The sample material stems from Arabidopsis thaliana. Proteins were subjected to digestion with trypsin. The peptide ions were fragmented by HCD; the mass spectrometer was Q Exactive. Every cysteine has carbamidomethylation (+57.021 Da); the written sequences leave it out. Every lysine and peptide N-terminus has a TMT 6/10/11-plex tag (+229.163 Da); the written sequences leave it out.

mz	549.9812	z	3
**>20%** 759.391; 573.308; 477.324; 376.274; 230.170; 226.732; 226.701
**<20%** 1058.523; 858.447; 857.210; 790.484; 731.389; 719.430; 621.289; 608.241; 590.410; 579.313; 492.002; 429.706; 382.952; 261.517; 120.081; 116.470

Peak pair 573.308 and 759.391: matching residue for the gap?
The gap amounts to 186.083; the matching residue is tryptophan (W) at residue mass 186.079.

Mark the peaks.
477.32,y2
759.39,b4
573.31,b3
230.17,whole tag
376.27,y1
590.41,y3
719.43,y4
858.45,b5
1058.52,b7
790.48,y5
731.39,a4

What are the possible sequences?
VN[Deamidated]EWVAEITK
Confidence: probable, 95%
Other candidates: none

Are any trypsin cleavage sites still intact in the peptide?
None present.

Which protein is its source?
Glutathione S-transferase F2 (GSTF2, P46422), residues 195 to 204 (shared; other genes: 8).